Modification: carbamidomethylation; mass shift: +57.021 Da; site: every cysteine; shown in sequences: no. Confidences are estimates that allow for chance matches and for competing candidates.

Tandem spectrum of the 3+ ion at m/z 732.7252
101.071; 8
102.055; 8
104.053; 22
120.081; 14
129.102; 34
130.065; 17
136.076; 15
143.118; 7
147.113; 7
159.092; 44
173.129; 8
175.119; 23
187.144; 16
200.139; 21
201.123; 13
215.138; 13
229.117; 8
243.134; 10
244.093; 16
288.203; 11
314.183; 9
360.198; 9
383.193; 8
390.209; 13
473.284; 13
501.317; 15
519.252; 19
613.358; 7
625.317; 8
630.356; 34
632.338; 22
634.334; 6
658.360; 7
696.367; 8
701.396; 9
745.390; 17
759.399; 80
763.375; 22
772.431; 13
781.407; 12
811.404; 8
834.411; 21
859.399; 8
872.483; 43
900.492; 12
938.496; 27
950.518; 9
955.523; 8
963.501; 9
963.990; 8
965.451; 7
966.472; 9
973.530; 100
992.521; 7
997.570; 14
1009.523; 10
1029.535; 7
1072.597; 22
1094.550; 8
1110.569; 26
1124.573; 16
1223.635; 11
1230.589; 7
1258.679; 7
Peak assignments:
y1 +R	175.119
y2 +L	288.203
y4 +NV	501.317
y5 +E	630.356
y6 +E	759.399
y7 +L	872.483
y8 +T	973.530
y9 +V	1072.597
y10 +W	1258.679
b2 +AK	200.139
b3 +N	314.183
b7	696.367
b9 +LE	938.496
b10 +W	1124.573
b11 +V	1223.635
y8-H2O	955.523
int VT-CO	173.129
int TL-CO	187.144
int VT	201.123
int TL	215.138
int ID	229.117
int LE	243.134
int EN	244.093
int PGID	383.193
int PGIDLE	625.317
imm E	102.055
imm W	159.092
Peptide call: AKNPGIDLEWVTLEENVLR, 99%
Elemental formula: C98H158N26O31; Precursor mass error: -2.2 ppm; Share of listed intensity explained: 56%; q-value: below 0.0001; Precursor neutral mass: 2195.154 Da; Order not shown by the fragments: A1-K2, P4-D7, L8-E9, N16-V17
Probably mixed in: MKDLNAADIEGAMAMIEGSAR, charge 3, m/z 732.01; its peaks: y4 390.209, y5 519.252, y6 632.338, y7 763.375, y8 834.411, b8 859.399, y9 965.451

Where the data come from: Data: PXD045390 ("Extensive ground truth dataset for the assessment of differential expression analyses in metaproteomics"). Proteolysis: trypsin. Fragmentation: HCD; instrument: Orbitrap Exploris 480.